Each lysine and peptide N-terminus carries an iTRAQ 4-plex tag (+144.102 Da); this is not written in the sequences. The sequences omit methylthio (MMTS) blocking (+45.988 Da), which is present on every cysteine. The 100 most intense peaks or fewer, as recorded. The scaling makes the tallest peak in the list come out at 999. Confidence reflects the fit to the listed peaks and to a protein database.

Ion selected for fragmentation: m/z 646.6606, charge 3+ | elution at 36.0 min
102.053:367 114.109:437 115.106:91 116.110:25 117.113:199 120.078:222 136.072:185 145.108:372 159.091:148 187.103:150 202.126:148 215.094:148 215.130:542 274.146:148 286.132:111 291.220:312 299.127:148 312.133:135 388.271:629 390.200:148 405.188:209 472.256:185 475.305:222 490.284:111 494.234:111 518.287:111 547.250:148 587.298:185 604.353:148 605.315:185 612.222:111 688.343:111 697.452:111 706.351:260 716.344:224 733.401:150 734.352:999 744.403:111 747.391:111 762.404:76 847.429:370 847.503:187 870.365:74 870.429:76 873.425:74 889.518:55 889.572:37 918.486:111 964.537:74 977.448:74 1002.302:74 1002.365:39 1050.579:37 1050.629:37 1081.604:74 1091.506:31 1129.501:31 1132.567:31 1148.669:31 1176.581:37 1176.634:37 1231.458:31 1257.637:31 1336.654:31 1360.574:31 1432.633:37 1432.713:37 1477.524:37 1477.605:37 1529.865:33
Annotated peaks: y1 +K = 291.220, y2 +P = 388.271, y3 +S = 475.305, y4 +E = 604.353, y6 +AS = 762.404, b2 +EM = 405.188, b3 +L = 518.287, b4 +S = 605.315, b5 +E = 734.352, b6 +L = 847.429, b7 +A = 918.486, b9 +EE = 1176.581, y6-H2O = 744.403, b4-H2O = 587.298, b5-H2O = 716.344, a3 = 490.284, tag reporter = 114.109, tag reporter = 115.106, tag reporter = 116.110, tag reporter = 117.113
Suggested sequence: EMLSELAEEASESPK - 0.99
Theoretical neutral mass: 1936.9543 Da | Precursor error: +2.9 ppm | Matched intensity: 46% | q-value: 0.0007 | Protein: Gnk2-homologous domain-containing protein (COLO4_30654, A0A1R3H7F3) | Observed mass: 1936.960 Da | Order not shown by the fragments: E1-M2, A10-S11

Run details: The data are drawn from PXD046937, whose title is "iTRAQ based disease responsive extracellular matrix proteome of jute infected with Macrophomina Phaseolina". Sampled organism(s): Corchorus olitorius. Sample conditions: run type: fraction series; material: seedling extracellular matrix; extract: CaCl2-extracted cell wall proteins; itraq mix: uninfected control (114), Macrophomina phaseolina infected 24 h (115), 48 h (116), 96 h (117); fraction: SCX fraction 2. The digest was prepared with trypsin. Mass spectrometer: TripleTOF 6600.